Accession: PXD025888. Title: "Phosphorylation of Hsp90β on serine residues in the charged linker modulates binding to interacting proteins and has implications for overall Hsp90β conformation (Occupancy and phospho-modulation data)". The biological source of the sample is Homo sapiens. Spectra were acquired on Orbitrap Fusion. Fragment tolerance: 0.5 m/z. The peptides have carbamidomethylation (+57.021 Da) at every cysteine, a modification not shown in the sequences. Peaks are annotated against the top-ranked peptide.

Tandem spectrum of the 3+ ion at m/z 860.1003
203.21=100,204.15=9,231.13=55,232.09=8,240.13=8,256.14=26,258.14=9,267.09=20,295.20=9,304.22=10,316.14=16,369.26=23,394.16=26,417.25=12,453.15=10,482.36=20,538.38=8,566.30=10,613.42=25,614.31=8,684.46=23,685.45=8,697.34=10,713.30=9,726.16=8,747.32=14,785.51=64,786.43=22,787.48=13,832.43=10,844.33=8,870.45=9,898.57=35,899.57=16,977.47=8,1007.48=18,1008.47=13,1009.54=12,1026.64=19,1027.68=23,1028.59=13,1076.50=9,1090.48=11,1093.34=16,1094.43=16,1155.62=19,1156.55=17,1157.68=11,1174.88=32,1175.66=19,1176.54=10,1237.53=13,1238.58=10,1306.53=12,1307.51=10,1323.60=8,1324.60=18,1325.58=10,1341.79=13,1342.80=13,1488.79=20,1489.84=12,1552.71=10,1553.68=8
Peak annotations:
ion	m/z
y(2)	256.14
y(3)	369.26
y(4)	482.36
y(5)	613.42
y(6)	684.46
y(7)	785.51
y(8)	898.57
y(9)	1026.64
y(10)	1155.62
y(12)	1341.79
y(13)	1488.79
y(15)^2	870.45
y(18)^2	1027.68
y(19)^2	1093.34
y(20)^2	1174.88
b(2)	231.13
b(3)	394.16
b(8)	977.47
b(9)	1090.48
b(10)	1237.53
b(11)	1324.60
b(13)	1552.71
b(11)-H2O	1306.53
a(2)	203.21
y(5) iso1	614.31
y(6) iso1	685.45
y(7) iso1	786.43
y(8) iso1	899.57
y(10) iso1	1156.55
b(10) iso1	1238.58
b(11)-H2O iso1	1307.51
b(11) iso1	1325.58
y(12) iso1	1342.80
y(13) iso1	1489.84
b(13) iso1	1553.68
Matches: {"VMYMGEEHLFSVEQITAMLLTK(+8)": "near certain"}
Cleavages seen: 17 of 21
Source protein: Heat shock protein 105 kDa (HSPH1, Q92598)
Protein positions: 103-124
Taxon: Homo sapiens
Order not shown by the fragments: V1-M2, G5-E7, T21-K22